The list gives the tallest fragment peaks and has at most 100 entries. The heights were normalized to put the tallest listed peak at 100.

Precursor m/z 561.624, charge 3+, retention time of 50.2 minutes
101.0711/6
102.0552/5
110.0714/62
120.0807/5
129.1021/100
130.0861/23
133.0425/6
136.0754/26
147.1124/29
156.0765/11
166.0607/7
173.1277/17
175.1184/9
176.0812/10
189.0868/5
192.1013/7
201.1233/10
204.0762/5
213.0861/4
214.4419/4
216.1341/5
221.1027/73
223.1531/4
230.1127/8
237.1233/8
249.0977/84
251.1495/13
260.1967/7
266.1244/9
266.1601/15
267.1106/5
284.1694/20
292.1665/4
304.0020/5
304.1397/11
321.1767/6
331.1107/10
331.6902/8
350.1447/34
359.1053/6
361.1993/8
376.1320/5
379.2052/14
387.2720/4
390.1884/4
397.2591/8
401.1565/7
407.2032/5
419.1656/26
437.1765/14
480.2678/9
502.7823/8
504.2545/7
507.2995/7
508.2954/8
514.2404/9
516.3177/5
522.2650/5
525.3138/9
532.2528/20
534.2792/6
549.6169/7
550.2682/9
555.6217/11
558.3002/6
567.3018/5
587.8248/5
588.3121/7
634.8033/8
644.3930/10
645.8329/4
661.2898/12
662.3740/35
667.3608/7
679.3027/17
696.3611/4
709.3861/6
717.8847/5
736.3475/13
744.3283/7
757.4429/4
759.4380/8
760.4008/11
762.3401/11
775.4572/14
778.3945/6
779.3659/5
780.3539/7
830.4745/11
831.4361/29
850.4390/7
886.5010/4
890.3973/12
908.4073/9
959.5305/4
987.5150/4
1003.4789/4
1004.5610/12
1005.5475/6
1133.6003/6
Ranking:
* [Gln->pyro-Glu]-QHTSLETQIHQLHK 0.99
Theoretical neutral mass: 1681.8536 Da; Matched intensity: 68%; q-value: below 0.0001; Protein's organism: Helicobacter cinaedi; Observed mass: 1681.850 Da
Assigned peaks: 129.10: y1-H2O | 249.10: b2 | 221.10: a2 | 110.07: Imm-H | 662.37: y5 | 350.14: b3 | 147.11: y1 | 419.17: b4-H2O | 130.09: y1-NH3 | 284.17: y2 | 532.25: b5-H2O | 173.13: internal-SL-CO | 679.30: b6 | 266.16: y2-H2O | 775.46: y6 | 437.18: b4 | 379.21: internal-QIH | 251.15: internal-IH | 1004.56: y8 | 890.40: b8-H2O | 661.29: b6-H2O | 762.34: b7-H2O | 555.62: prec-H2O+++ | 201.12: internal-SL | 266.12: internal-HQ | 550.27: b5 | 908.41: b8 | 525.31: y4 | 634.80: b11-H2O++ | 397.26: y3 | 508.30: y4-NH3 | 502.78: y8++ | 230.11: internal-TQ | 331.69: y5++ | 667.36: y11++ | 780.35: b7 | 507.30: y4-H2O | 101.07: Imm-Q | 558.30: y9-H2O++ | 1133.60: y9 | 717.88: y12++ | 189.09: internal-TS | 102.06: Imm-E | 522.27: a5 | 567.30: y9++ | 1003.48: b9-H2O | 886.50: y7-NH3 | 223.15: internal-IH-CO

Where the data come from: Organism of origin: Helicobacter cinaedi CCUG 18818 = ATCC BAA-847. Recorded for this sample: strain: ATCC BAA-847. Digestion of the proteins employed trypsin. Spectra from Q Exactive HF.